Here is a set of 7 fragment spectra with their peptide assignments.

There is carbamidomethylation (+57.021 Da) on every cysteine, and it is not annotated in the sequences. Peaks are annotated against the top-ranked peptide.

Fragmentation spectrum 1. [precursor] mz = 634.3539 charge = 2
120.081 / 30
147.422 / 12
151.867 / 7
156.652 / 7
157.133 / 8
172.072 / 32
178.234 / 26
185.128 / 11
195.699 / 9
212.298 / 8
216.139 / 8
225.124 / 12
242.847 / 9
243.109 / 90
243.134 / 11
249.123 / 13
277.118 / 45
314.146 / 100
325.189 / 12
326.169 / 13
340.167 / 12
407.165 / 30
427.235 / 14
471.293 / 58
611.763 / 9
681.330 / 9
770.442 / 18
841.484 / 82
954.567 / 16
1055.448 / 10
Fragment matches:
mz,ion
471.29,y(4)
770.44,y(7)
841.48,y(8)
954.57,y(9)
172.07,b(2)
243.11,b(3)
314.15,b(4)
427.24,b(5)
157.13,internal AI-CO
185.13,internal AI
325.19,internal LPN
Best hit: [+43.0058]-GAAAIADALPNLK
Probability correct: 0.85
Lower-ranked matches: other (prob. 0.15)
Precursor error: +0.0 ppm

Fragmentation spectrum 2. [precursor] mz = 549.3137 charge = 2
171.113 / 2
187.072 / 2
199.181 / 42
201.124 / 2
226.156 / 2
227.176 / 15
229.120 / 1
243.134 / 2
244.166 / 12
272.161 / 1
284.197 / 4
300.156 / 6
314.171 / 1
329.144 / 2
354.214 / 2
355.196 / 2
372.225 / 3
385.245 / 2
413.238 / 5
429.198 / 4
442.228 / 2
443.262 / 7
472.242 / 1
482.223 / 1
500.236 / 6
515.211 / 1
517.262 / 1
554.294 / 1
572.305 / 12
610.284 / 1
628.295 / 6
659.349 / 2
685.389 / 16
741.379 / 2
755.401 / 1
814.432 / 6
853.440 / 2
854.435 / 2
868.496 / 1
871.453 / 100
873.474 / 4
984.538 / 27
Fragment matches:
mz,ion
244.17,y(2)
372.23,y(3)
443.26,y(4)
572.31,y(5)
685.39,y(6)
814.43,y(7)
871.45,y(8)
984.54,y(9)
227.18,b(2)
284.20,b(3)
413.24,b(4)
226.16,y(2)-H2O
354.21,y(3)-H2O
355.20,y(3)-NH3
554.29,y(5)-H2O
853.44,y(8)-H2O
199.18,a(2)
385.25,a(4)
171.11,internal LG
187.07,internal GE
243.13,internal EI
300.16,internal LGE
314.17,internal IEA
329.14,internal EAQ
429.20,internal GEIE
442.23,internal IEAQ
Best hit: ILGEIEAQPK
Probability correct: 0.99
Lower-ranked matches: none in contention
Precursor error: +0.0 ppm

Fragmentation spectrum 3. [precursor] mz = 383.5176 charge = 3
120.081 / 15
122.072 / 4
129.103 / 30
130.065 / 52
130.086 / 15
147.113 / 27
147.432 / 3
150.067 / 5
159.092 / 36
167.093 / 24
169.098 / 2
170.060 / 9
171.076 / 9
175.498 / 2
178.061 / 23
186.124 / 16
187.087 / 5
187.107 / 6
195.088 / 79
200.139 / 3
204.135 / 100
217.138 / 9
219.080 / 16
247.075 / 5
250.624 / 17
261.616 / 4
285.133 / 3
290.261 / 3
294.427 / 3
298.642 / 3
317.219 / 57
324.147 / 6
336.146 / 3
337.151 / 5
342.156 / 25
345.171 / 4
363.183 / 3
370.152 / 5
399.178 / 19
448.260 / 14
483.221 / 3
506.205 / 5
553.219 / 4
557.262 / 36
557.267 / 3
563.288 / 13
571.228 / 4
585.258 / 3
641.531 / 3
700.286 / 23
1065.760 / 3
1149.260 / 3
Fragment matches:
mz,ion
147.11,y(1)
204.14,y(2)
317.22,y(3)
448.26,y(4)
563.29,y(5)
195.09,b(2)
342.16,b(3)
399.18,b(4)
585.26,b(5)
700.29,b(6)
129.10,y(1)-H2O
130.09,y(1)-NH3
186.12,y(2)-H2O
187.11,y(2)-NH3
324.15,b(3)-H2O
167.09,a(2)
557.26,a(5)
219.08,internal DM-CO
247.08,internal DM
285.13,internal HF
506.21,internal FGWD
120.08,imm. F
159.09,imm. W
Best hit: GHFGWDMLGK isolated at M+1
Probability correct: 0.99
Lower-ranked matches: none in contention

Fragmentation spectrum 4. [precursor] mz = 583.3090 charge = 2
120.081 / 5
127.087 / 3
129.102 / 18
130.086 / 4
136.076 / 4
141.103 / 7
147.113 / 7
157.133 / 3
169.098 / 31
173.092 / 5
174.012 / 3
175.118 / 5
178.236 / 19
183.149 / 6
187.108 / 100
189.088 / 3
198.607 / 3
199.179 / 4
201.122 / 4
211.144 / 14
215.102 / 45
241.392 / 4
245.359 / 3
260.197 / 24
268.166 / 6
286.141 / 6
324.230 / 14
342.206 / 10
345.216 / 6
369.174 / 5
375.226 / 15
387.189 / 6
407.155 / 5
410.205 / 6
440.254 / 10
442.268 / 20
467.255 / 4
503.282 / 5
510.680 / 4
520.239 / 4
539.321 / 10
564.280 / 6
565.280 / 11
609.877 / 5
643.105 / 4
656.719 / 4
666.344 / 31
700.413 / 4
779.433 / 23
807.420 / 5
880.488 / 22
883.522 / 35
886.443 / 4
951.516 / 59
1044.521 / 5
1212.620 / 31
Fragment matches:
mz,ion
147.11,y(1)
260.20,y(2)
375.23,y(3)
503.28,y(4)
666.34,y(5)
779.43,y(6)
880.49,y(7)
951.52,y(8)
215.10,b(2)
286.14,b(3)
387.19,b(4)
129.10,y(1)-H2O
130.09,y(1)-NH3
467.26,y(8)-H2O(2+)
369.17,b(4)-H2O
187.11,a(2)
173.09,internal AT
407.16,internal YQN[+0.9840]
520.24,internal LYQN[+0.9840]
136.08,imm. Y
Best hit: DVATLYQN[+0.9840]LK
Probability correct: 0.98
Lower-ranked matches: none in contention
Precursor error: +0.7 ppm

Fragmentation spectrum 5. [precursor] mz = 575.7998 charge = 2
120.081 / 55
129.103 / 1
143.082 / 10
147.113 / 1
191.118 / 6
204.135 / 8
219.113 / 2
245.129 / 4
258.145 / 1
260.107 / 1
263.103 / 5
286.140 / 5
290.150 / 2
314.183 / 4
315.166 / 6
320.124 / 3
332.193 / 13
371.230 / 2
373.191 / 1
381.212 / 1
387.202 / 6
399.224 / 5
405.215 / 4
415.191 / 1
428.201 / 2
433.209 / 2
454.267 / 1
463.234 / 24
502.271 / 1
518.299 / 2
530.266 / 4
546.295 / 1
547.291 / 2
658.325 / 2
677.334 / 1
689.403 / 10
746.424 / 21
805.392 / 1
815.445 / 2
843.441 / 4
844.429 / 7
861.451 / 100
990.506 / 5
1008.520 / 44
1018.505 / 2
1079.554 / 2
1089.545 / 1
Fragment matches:
mz,ion
147.11,y(1)
204.14,y(2)
332.19,y(3)
463.23,y(4)
689.40,y(6)
746.42,y(7)
861.45,y(8)
1008.52,y(9)
1079.55,y(10)
143.08,b(2)
290.15,b(3)
129.10,y(1)-H2O
314.18,y(3)-H2O
315.17,y(3)-NH3
844.43,y(8)-NH3
191.12,internal AF-CO
219.11,internal AF
260.11,internal MQ
263.10,internal FN[+0.9840]
286.14,internal N[+0.9840]GL
320.12,internal FN[+0.9840]G
373.19,internal LMQ
399.22,internal N[+0.9840]GLL
433.21,internal FN[+0.9840]GL
120.08,imm. F
Best hit: AAFN[+0.9840]GLLMQGK
Probability correct: 0.99
Lower-ranked matches: none in contention
Precursor error: -0.2 ppm

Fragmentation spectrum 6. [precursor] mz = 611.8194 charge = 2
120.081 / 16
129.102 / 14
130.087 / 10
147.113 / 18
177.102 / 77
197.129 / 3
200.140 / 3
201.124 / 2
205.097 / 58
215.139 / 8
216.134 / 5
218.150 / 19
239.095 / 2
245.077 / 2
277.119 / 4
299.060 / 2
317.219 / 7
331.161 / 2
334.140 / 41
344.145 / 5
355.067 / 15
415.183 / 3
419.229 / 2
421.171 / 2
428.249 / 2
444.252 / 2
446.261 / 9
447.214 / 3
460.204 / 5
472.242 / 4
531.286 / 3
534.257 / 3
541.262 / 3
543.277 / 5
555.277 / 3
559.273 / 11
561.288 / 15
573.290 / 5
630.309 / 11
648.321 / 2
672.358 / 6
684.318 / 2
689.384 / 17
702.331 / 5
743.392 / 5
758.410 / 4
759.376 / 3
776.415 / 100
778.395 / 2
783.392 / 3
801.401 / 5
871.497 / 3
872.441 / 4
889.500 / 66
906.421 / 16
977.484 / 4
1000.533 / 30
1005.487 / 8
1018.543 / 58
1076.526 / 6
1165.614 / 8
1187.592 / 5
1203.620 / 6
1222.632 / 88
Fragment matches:
mz,ion
147.11,y(1)
218.15,y(2)
317.22,y(3)
446.26,y(4)
561.29,y(5)
689.38,y(6)
776.42,y(7)
889.50,y(8)
1018.54,y(9)
1165.61,y(10)
205.10,b(2)
334.14,b(3)
534.26,b(5)
906.42,b(8)
1005.49,b(9)
1076.53,b(10)
129.10,y(1)-H2O
130.09,y(1)-NH3
200.14,y(2)-H2O
201.12,y(2)-NH3
428.25,y(4)-H2O
543.28,y(5)-H2O
672.36,y(6)-NH3
758.41,y(7)-H2O
871.50,y(8)-H2O
1000.53,y(9)-H2O
177.10,a(2)
1222.63,p
216.13,internal SK
245.08,internal DE
277.12,internal FE
331.16,internal SKD
344.15,internal DEV
415.18,internal DEVA
460.20,internal SKDE
472.24,internal KDEV
120.08,imm. F
Best hit: GFEISKDEVAK
Probability correct: 0.99
Lower-ranked matches: none in contention
Precursor error: +0.1 ppm

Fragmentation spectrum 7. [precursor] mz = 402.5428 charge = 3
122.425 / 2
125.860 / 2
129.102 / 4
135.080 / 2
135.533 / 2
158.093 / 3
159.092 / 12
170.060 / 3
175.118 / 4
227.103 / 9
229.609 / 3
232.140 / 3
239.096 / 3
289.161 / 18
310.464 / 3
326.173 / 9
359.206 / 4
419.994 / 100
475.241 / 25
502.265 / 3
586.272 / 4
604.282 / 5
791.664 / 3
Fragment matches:
mz,ion
175.12,y(1)
232.14,y(2)
289.16,y(3)
475.24,y(4)
604.28,y(5)
502.27,b(4)
158.09,y(1)-NH3
229.61,y(4)-NH3(2+)
586.27,y(5)-H2O
326.17,internal PEV
159.09,imm. W
Best hit: KFPEVEWGGR isolated at M+1
Probability correct: 0.99
Lower-ranked matches: none in contention

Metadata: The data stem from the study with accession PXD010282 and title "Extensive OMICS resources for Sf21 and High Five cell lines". Species in the dataset: Spodoptera frugiperda and Trichoplusia ni. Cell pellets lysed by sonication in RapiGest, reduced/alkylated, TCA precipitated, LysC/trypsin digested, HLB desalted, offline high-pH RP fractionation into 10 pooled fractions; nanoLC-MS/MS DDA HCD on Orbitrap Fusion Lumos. Protein digestion was performed with trypsin. Multiply charged fragments may be listed at their singly charged m/z, since the data were charge-deconvoluted.